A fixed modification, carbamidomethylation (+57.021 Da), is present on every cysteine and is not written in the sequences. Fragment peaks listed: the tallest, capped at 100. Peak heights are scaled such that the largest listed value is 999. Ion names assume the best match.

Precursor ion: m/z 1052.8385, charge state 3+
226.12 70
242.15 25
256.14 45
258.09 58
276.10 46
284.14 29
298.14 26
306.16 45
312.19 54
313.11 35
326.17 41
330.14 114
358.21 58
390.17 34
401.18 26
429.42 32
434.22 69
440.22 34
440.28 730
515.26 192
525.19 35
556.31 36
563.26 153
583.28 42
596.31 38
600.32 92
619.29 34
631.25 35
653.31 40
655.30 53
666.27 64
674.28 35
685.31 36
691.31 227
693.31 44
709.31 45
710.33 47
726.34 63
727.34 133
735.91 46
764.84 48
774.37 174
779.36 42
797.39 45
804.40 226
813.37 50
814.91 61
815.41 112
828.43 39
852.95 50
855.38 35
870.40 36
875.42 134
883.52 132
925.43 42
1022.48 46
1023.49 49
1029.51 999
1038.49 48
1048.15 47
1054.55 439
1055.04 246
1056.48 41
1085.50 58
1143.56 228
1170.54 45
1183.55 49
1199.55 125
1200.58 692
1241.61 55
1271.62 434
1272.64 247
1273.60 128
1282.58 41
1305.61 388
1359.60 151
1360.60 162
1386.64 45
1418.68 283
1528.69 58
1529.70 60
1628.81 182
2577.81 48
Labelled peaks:
306.16: y2
434.22: y3
563.26: y4
691.31: y5
804.40: y6
1029.51: y8
515.26: y8++
1143.56: y9
1200.58: y10
1271.62: y11
1418.68: y12
1628.81: y14
814.91: y14++
330.14: b3
655.30: b6
726.34: b7
797.39: b8
925.43: b9
1056.48: b10
1528.69: b14
1183.55: y10-NH3
313.11: b3-NH3
525.19: b5-NH3
709.31: b7-NH3
779.36: b8-H2O
1282.58: b12-H2O
226.12: internal PQ
326.17: internal PDL
358.21: internal PLF
600.32: internal PLFAGN
815.41: y14++ 13C
1529.70: b14 13C
Candidate: SQNPDLAAQMMLNNPLFAGNPQLQEQMR (confidence 0.99)
PTMs: none | Chemical formula: C133H214N40O43S3 | Cleavages seen: 17 of 27 | Protein: Ubiquilin-1 (UBQLN1, Q9UMX0) | Position in protein: 408-435 | Taxon: Homo sapiens | Neutral mass: 3155.494 Da

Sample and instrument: Species sampled: Homo sapiens. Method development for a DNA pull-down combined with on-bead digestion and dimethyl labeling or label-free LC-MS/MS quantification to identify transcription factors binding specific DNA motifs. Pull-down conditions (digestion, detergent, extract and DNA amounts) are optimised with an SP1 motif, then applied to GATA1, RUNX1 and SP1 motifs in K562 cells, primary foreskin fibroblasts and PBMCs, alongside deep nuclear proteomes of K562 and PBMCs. Fragmentation method: HCD.